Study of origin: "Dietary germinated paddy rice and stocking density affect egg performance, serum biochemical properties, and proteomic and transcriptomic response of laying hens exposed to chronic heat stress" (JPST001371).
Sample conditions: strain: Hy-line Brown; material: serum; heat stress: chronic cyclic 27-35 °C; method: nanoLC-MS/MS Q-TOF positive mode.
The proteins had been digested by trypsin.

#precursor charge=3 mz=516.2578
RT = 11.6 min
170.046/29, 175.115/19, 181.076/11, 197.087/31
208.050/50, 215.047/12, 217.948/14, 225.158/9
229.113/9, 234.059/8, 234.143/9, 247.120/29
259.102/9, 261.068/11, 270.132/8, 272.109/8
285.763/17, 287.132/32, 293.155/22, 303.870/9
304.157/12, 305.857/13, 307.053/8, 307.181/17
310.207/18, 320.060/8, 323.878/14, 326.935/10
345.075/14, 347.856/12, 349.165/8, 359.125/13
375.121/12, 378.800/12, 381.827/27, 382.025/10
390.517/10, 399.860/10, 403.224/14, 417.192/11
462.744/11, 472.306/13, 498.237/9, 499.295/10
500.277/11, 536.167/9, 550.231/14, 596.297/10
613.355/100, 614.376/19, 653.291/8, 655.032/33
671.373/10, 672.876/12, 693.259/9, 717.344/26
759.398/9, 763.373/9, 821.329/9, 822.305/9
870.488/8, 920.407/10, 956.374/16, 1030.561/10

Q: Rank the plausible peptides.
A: IKDC(+57.02)C(+57.02)EKPIVER (confidence 0.99)

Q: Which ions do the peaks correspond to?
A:
- y1, 175.115
- b2-NH3, 225.158
- y2-NH3, 287.132
- y2, 304.157
- y5++, 307.181
- PIV internal, 310.207
- y3, 403.224
- y4-NH3, 499.295
- y5, 613.355
- y10++, 653.291
- y11++, 717.344
- y7, 870.488

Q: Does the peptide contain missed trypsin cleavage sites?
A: Yes: after K2 (1 in all).

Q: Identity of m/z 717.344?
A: Assignment for m/z 717.344: y11++, i.e. the last 11 residues (KDCCEKPIVER), charge 2+.

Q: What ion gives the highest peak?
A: The ion at m/z 613.355 is y5, corresponding to the last 5 residues (PIVER), charge 1+.

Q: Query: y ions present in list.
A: y1, y2, y3, y5, y7, y10 and y11.